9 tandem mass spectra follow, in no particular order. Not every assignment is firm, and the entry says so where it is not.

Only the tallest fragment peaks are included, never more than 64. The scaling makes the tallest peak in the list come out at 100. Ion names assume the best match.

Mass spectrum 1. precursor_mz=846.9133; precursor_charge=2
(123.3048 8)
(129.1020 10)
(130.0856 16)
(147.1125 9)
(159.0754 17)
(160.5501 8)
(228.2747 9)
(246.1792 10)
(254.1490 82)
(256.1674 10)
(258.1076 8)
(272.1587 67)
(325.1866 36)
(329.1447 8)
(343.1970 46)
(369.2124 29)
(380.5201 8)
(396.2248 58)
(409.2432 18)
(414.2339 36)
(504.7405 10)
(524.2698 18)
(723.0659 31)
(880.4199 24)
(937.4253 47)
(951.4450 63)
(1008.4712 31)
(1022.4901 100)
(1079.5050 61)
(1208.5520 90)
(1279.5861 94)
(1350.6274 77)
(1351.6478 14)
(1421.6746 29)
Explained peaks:
- 129.1020: y1-H2O
- 130.0856: y1-NH3
- 147.1125: y1
- 159.0754: b2
- 246.1792: y2
- 254.1490: b3-H2O
- 256.1674: LAA internal
- 258.1076: AE(cam) internal
- 272.1587: b3
- 325.1866: b4-H2O
- 329.1447: AAE(cam) internal
- 343.1970: b4
- 396.2248: b5-H2O
- 409.2432: y3
- 414.2339: b5
- 524.2698: y4
- 880.4199: y7
- 951.4450: y8
- 1022.4901: y9
- 1208.5520: y10
- 1279.5861: y11
- 1350.6274: y12
- 1421.6746: y13
Possible peptides:
1. ASLAAAE(cam)AANNQDYVK: 65%

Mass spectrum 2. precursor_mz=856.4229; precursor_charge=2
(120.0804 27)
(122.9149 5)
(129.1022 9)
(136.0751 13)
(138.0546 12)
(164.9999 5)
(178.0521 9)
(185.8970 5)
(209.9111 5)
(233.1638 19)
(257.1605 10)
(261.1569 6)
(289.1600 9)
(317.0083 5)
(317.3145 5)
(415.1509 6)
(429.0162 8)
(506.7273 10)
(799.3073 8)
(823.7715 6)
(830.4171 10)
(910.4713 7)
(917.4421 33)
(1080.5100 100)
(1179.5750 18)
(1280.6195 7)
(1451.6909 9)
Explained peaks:
- 120.0804: imm F
- 136.0751: imm Y
- 233.1638: a2
- 261.1569: b2
- 289.1600: y2
- 830.4171: y6
- 917.4421: y7
- 1080.5100: y8
- 1179.5750: y9
- 1280.6195: y10
- 1451.6909: y12
Possible peptides:
1. FLGNTVYSD(cam)QQLNR: 70%

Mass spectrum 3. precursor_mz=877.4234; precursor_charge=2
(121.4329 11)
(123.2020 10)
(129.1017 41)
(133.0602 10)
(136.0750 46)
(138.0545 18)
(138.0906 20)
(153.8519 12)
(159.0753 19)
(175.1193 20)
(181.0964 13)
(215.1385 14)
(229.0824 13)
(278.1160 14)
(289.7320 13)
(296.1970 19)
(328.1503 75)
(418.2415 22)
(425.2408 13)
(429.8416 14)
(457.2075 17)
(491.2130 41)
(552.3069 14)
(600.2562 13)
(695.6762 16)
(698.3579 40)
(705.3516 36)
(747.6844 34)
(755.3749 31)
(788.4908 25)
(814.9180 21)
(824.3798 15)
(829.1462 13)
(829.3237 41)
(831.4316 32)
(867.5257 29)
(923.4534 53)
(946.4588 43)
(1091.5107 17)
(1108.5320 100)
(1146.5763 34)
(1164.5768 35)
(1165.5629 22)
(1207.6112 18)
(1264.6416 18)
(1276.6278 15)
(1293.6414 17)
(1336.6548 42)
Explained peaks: no ion series assigned
Possible peptides: no confident match

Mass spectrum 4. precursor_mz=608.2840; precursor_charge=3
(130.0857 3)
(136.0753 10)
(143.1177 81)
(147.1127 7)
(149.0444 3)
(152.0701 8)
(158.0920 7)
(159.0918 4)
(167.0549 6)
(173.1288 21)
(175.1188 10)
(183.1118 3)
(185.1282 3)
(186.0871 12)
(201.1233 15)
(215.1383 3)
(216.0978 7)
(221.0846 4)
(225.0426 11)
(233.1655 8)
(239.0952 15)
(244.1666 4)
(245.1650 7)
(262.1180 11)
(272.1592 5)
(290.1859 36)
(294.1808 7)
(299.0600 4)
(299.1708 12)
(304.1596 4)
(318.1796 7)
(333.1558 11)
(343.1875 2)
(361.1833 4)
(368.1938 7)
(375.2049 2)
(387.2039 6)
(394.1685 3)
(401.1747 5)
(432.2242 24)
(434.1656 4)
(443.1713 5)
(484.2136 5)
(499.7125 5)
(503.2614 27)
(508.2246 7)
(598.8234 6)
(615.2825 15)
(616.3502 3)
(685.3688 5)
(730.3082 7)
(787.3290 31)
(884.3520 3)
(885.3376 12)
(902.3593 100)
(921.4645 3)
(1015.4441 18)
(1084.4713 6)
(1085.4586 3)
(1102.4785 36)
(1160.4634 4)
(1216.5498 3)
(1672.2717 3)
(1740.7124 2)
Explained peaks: no ion series assigned
Possible peptides: not identified

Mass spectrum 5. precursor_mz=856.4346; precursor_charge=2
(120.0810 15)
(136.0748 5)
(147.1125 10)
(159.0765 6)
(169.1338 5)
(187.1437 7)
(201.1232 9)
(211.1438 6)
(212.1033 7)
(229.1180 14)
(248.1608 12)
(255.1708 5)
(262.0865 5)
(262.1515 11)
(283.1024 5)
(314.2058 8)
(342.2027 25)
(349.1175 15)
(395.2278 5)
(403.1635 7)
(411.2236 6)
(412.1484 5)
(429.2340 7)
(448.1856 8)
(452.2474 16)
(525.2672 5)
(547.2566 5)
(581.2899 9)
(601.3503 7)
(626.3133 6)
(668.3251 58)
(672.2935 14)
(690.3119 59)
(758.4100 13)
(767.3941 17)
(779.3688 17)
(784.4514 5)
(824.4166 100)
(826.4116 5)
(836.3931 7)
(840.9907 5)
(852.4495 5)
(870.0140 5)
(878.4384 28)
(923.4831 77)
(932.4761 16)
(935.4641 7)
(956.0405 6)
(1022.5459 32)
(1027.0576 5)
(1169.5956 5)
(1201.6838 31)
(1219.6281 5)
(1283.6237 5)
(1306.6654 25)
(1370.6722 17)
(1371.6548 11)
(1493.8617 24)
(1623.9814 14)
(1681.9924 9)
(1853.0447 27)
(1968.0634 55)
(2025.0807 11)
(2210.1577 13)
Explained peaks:
- 120.0810: imm F
- 147.1125: y1
- 201.1232: a2
- 229.1180: b2
- 248.1608: y2
- 262.0865: NM(ox) internal
- 314.2058: a3
- 342.2027: b3
- 349.1175: SNM(ox) internal
- 395.2278: y3
- 411.2236: b4-H2O
- 429.2340: b4
- 448.1856: SNM(ox)V internal
- 452.2474: y4
- 525.2672: b5-H2O
- 581.2899: y5
- 626.3133: b6-CH4SO
- 668.3251: y6
- 672.2935: b6-H2O
- 690.3119: b6
- 767.3941: y7
- 824.4166: y8
- 923.4831: y9
- 1022.5459: y10
- 1169.5956: y11
- 1219.6281: y12-CH4SO
- 1283.6237: y12
- 1306.6654: y13-CH4SO
- 1370.6722: y13
Possible peptides:
1. (fo)-SLISNM(ox)VVGVSEGFTK: 75%
2. S(fo)LISNM(ox)VVGVSEGFTK: 15%
Positional isomers that this scan does not fully resolve.

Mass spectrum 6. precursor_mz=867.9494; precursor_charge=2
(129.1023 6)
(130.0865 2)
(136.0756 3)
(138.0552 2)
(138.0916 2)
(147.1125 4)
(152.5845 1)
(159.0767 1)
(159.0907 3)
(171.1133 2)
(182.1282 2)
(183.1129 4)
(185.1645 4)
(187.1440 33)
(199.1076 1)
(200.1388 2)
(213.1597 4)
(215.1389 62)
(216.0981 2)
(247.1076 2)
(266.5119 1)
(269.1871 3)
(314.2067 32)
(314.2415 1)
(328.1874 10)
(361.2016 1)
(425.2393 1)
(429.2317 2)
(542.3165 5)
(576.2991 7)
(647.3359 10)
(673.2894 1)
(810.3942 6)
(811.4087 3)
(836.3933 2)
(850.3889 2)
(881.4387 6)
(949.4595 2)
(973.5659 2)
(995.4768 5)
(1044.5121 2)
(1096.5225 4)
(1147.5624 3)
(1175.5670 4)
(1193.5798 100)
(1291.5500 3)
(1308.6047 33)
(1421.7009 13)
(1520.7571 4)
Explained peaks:
- 129.1023: y1-H2O
- 130.0865: y1-NH3
- 136.0756: imm Y
- 147.1125: y1
- 159.0767: AS internal
- 171.1133: PT-CO internal
- 185.1645: LV-CO internal
- 187.1440: a2
- 199.1076: PT internal
- 213.1597: LV internal
- 215.1389: b2
- 216.0981: TN internal
- 314.2067: b3
- 328.1874: VLD internal
- 425.2393: VLDP internal
- 542.3165: b5
- 576.2991: y5
- 647.3359: y6
- 810.3942: y7
- 881.4387: y8
- 995.4768: y9
- 1096.5225: y10
- 1175.5670: y11-H2O
- 1193.5798: y11
- 1308.6047: y12
- 1421.7009: y13
- 1520.7571: y14
Possible peptides:
1. TLVLDPTNAYASQS(fo)VK: 75%
2. TLVLDPTNAYAS(fo)QSVK: 15%
Positional isomers that this scan does not fully resolve.

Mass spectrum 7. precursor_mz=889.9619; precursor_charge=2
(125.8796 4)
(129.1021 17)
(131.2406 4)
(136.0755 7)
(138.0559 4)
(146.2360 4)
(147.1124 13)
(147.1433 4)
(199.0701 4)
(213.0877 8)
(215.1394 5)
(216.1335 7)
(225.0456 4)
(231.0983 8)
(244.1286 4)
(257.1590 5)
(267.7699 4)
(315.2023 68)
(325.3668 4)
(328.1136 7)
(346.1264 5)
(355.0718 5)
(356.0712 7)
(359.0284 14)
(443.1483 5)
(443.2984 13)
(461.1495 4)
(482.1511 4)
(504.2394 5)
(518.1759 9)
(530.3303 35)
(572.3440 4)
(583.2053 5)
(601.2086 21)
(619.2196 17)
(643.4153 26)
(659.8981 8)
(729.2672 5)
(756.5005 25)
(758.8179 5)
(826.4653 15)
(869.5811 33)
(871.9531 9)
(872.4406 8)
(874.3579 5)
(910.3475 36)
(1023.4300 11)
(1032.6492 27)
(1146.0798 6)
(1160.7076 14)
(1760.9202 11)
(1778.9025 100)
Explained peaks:
- 129.1021: y1-H2O
- 136.0755: imm Y
- 147.1124: y1
- 213.0877: b2-H2O
- 216.1335: SK internal
- 231.0983: b2
- 315.2023: y3
- 328.1136: b3-H2O
- 346.1264: b3
- 443.1483: b4-H2O
- 443.2984: y4
- 461.1495: b4
- 518.1759: b5
- 530.3303: y5
- 572.3440: y10-NH3 2+
- 601.2086: b6-H2O
- 619.2196: b6
- 643.4153: y6
- 659.8981: y12 2+
- 729.2672: b7-H2O
- 756.5005: y7
- 869.5811: y8
- 910.3475: b8
- 1023.4300: b9
- 1032.6492: y9
- 1160.7076: y10
Possible peptides:
1. (fo)-TTDDGTQYLLISKPAK: 85%

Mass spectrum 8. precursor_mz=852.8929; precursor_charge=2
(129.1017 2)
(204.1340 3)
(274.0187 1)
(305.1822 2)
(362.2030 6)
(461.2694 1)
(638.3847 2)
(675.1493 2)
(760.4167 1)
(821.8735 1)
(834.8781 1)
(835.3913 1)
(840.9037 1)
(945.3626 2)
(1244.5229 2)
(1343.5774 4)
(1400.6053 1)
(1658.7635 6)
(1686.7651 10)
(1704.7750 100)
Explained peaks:
- 129.1017: y1-H2O
- 204.1340: y2
- 461.2694: y4
- 1244.5229: b13
- 1704.7750: precursor
Possible peptides:
1. QGQDSGQGKEGN(deam)GKEGK: 50%

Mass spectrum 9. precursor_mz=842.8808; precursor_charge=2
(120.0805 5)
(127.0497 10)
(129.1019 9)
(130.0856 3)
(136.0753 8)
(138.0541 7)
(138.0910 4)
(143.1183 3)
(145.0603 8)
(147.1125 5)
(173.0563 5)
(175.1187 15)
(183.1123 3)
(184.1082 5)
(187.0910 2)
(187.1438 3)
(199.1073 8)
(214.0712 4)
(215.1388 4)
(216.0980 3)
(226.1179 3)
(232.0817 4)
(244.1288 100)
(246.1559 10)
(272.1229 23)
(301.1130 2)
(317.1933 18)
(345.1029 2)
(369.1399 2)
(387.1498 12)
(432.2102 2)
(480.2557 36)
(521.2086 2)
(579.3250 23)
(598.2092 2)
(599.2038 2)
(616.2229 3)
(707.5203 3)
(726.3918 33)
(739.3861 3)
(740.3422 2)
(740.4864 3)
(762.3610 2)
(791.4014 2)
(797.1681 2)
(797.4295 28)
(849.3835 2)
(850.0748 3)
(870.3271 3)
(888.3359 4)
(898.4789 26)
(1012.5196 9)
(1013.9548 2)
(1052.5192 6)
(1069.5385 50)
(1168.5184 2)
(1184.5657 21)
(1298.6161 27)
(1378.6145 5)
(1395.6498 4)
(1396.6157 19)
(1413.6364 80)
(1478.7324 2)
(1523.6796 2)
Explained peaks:
- 120.0805: imm F
- 136.0753: imm Y
- 145.0603: a1
- 173.0563: DG internal
- 175.1187: y1
- 216.0980: NT internal
- 244.1288: a2
- 246.1559: y2
- 272.1229: b2
- 317.1933: y3
- 345.1029: DND internal
- 369.1399: b3-H2O
- 387.1498: b3
- 480.2557: y4
- 579.3250: y5
- 598.2092: b5-H2O
- 616.2229: b5
- 726.3918: y6
- 797.4295: y7
- 870.3271: b8-H2O
- 888.3359: b8
- 898.4789: y8
- 1012.5196: y9
- 1052.5192: y10-NH3
- 1069.5385: y10
- 1184.5657: y11
- 1298.6161: y12
- 1396.6157: y13-NH3
- 1413.6364: y13
Possible peptides:
1. D(cam)VDNDGNTAFVYAAR: 75%
2. (cam)-DVDNDGNTAFVYAAR: 15%
Positional isomers that this scan does not fully resolve.

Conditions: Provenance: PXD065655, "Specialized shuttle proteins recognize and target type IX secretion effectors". The sample originates from Flavobacterium johnsoniae. Proteins were proteolysed with trypsin. Acquisition instrument: Q Exactive Plus. Charge deconvolution was applied to those fragments whose charge was readable.